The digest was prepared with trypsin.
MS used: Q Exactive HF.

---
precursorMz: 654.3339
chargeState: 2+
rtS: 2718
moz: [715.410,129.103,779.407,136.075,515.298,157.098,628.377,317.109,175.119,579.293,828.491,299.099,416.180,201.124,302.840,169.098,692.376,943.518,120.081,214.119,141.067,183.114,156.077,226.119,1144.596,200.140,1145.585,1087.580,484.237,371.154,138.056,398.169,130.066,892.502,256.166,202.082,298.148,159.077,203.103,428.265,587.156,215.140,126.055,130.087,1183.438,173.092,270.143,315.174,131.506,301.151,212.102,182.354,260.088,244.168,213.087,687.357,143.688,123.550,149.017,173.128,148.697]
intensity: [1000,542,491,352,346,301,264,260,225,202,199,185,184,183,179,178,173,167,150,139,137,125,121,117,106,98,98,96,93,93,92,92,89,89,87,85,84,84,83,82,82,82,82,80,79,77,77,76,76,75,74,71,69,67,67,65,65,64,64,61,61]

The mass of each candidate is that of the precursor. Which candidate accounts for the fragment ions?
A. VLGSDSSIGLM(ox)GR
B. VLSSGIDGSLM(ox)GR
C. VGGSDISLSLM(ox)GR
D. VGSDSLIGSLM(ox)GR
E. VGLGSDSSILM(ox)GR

Which one? C, VGGSDISLSLM(ox)GR.

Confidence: firm, 99%
Assignments: 129.103 (a2); 157.098 (b2); 175.119 (y1); 202.082 (int GGS); 214.119 (b3); 260.088 (int GSD); 301.151 (b4); 317.109 (int GGSD); 398.169 (b5-H2O); 416.180 (b5); 428.265 (y4-CH4SO); 515.298 (y5-CH4SO); 579.293 (y5); 628.377 (y6-CH4SO); 692.376 (y6); 715.410 (y7-CH4SO); 779.407 (y7); 828.491 (y8-CH4SO); 892.502 (y8); 943.518 (y9-CH4SO); 1087.580 (y11-CH4SO); 1144.596 (y12-CH4SO)